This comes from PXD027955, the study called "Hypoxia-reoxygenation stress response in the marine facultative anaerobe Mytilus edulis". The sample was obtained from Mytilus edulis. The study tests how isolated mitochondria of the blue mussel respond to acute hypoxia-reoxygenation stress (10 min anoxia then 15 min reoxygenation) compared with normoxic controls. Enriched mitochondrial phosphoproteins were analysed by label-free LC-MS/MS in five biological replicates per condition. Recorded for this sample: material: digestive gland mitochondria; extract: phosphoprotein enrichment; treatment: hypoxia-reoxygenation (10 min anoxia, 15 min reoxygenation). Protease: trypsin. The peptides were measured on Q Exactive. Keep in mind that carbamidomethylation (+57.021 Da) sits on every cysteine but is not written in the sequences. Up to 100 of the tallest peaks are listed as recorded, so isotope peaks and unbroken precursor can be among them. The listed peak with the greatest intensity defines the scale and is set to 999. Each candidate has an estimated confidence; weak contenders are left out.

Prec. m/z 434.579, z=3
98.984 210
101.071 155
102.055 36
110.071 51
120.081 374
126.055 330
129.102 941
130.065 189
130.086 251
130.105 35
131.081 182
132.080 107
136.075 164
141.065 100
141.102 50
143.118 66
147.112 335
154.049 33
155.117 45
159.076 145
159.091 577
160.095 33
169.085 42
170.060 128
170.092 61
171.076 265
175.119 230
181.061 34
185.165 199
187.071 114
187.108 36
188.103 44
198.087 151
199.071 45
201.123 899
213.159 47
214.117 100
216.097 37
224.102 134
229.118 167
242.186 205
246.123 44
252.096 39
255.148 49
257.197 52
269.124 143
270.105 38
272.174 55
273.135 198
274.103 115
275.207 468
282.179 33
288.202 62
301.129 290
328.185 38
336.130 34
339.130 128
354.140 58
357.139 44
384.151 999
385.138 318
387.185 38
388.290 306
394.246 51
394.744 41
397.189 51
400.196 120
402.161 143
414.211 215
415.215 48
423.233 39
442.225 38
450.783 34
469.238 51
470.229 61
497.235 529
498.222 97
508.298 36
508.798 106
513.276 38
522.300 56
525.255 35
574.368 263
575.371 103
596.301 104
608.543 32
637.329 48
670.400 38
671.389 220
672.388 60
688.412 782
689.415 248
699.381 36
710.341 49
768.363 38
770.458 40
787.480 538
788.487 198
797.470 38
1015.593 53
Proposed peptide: QSADIVNWLKK [99%]
Formula: C59H96N16O17
Calculated monoisotopic mass: 1300.7139 Da
Explained intensity: 76%
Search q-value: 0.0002
Protein match: Protein disulfide-isomerase (MEDL_49254, A0A8S3TYR7)
Residues: 117-127
Protein's organism: Mytilus edulis
Observed mass: 1300.715 Da
Order not shown by the fragments: Q1-S2
Ion assignments:
| m/z | ion |
|---|---|
| 101.07 | a1+ |
| 129.10 | y1-H2O+ |
| 130.09 | y1-NH3+ |
| 130.11 | y1-H2O+ isotope |
| 131.08 | int(SA-CO) |
| 141.07 | int(SA-H2O) |
| 147.11 | y1+ |
| 159.08 | int(SA) |
| 159.09 | immonium W |
| 160.10 | immonium W isotope |
| 185.17 | int(IV-CO) |
| 187.07 | int(AD) |
| 188.10 | a2+ |
| 198.09 | b2-H2O+ |
| 199.07 | b2-NH3+ |
| 201.12 | int(DI-CO) |
| 213.16 | int(IV) |
| 214.12 | int(VN) |
| 216.10 | b2+ |
| 229.12 | int(DI) |
| 242.19 | int(LK) |
| 257.20 | y2-H2O+ |
| 269.12 | b3-H2O+ |
| 270.11 | b3-NH3+ |
| 273.14 | int(NW-CO) |
| 274.10 | int(SAD) |
| 275.21 | y2+ |
| 301.13 | int(NW) |
| 328.19 | int(DIV) |
| 384.15 | b4-H2O+ |
| 385.14 | b4-NH3+ |
| 387.19 | int(SADI) |
| 388.29 | y3+ |
| 394.25 | y6++ |
| 394.74 | y6++ isotope |
| 400.20 | int(VNW) |
| 402.16 | b4+ |
| 414.21 | int(NWL) |
| 415.22 | int(NWL) isotope |
| 442.23 | int(DIVN) |
| 450.78 | y7++ |
| 497.24 | b5-H2O+ |
| 498.22 | b5-NH3+ |
| 508.30 | y8++ |
| 513.28 | int(IVNW) |
| 574.37 | y4+ |
| 575.37 | y4+ isotope |
| 596.30 | b6-H2O+ |
| 671.39 | y5-NH3+ |
| 672.39 | y5-NH3+ isotope |
| 688.41 | y5+ |
| 689.42 | y5+ isotope |
| 710.34 | b7-H2O+ |
| 770.46 | y6-NH3+ |
| 787.48 | y6+ |
| 788.49 | y6+ isotope |
| 1015.59 | y8+ |